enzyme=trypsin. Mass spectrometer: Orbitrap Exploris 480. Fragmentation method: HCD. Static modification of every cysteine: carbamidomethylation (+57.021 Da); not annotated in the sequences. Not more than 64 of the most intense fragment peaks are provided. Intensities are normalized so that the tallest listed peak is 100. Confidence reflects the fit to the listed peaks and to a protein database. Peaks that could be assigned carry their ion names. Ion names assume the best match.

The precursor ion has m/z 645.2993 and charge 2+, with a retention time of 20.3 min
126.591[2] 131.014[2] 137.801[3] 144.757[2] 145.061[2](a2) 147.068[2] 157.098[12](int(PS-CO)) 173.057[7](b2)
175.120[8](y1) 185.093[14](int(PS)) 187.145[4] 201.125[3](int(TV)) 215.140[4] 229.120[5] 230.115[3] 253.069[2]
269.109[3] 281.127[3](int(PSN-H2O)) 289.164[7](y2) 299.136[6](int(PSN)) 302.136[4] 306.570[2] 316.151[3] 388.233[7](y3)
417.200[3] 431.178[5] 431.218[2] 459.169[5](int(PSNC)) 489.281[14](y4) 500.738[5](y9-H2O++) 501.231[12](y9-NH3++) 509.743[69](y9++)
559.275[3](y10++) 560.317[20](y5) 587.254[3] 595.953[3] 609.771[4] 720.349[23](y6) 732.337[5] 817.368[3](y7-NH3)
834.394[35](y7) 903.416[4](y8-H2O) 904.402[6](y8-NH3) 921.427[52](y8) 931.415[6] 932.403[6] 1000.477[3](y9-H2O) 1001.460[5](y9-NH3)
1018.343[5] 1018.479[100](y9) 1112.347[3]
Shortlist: {"GDVPSNCATVNR": "near certain"}
Modified residues: only the fixed ones
Calculated mass: 1288.5830 Da
Mass error: +0.8 ppm
Matched intensity: 83%
Bonds covered: 10 of 11
Stretches of unproven order: G1-D2